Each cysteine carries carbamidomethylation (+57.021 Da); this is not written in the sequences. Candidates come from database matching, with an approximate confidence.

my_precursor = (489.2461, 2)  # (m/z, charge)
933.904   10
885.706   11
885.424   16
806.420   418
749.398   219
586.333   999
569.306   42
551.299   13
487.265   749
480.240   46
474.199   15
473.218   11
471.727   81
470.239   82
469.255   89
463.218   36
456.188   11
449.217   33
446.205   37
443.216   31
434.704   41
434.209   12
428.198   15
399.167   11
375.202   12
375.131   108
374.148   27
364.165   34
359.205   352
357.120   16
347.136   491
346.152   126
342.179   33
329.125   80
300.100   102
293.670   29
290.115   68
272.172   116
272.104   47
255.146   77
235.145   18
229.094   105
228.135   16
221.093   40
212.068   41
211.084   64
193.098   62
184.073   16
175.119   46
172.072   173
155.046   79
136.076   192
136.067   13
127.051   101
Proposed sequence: GNGYVQSPR
Probability correct: 99%
Runners-up: none close
Mods: none
Error: +5.1 ppm
Protein match: Platelet-derived growth factor D (PDGFD, Q9GZP0)
Protein positions: 60-68
Species: Homo sapiens
Annotated peaks: {"y1": 175.119, "y2": 272.172, "y3": 359.205, "y4": 487.265, "y5": 586.333, "y5 2+": 293.670, "y6": 749.398, "y6 2+": 375.202, "y7": 806.420, "b2": 172.072, "b3": 229.094, "y2-NH3": 255.146, "y3-NH3": 342.179, "y4-H2O": 469.255, "y4-NH3": 470.239, "y5-NH3": 569.306, "b2-NH3": 155.046, "b3-H2O": 211.084, "b3-NH3": 212.068, "b4-H2O": 374.148, "b4-NH3": 375.131, "b5-H2O": 473.218, "b5-NH3": 474.199, "precursor-H2O 2+": 480.240, "internal-GY-CO": 193.098, "internal-GY": 221.093, "internal-VQ": 228.135, "imm(Y)": 136.076}

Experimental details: Origin (species): Homo sapiens. The proteins underwent trypsin digestion. Which fragmentation method? HCD.